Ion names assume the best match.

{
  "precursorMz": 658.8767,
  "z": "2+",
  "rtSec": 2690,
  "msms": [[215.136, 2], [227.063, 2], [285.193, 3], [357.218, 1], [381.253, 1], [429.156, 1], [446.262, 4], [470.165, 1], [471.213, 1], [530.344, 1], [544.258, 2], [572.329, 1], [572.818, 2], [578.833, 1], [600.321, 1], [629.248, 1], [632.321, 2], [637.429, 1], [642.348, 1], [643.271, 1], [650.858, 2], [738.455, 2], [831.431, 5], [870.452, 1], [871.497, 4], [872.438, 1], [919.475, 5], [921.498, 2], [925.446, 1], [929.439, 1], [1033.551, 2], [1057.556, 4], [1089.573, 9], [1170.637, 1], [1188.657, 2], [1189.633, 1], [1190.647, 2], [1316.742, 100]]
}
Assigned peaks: [(285.193, "b3"), (381.253, "b4-NH3"), (446.262, "y4"), (544.258, "y5-NH3"), (632.321, "y6"), (738.455, "b8-H2O"), (871.497, "b9"), (919.475, "y9"), (1057.556, "b11"), (1089.573, "y11"), (1170.637, "b12"), (1188.657, "y12"), (1316.742, "parent")]
Sequences that fit: {"KVGLSSLADEGIK": 0.99}
Modified residues: none | Share of listed intensity explained: 79% | Backbone bonds with an ion: 8 of 12 | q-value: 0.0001 | Observed mass: 1315.739 Da | Residues whose order the peaks leave open: S5-L7, A8-D9, E10-G11

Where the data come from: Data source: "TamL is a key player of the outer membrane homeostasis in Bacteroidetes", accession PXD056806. The analysed material came from Flavobacterium johnsoniae. Experimental condition: medium: CYE medium. Cleaved with trypsin. Recorded on timsTOF Pro.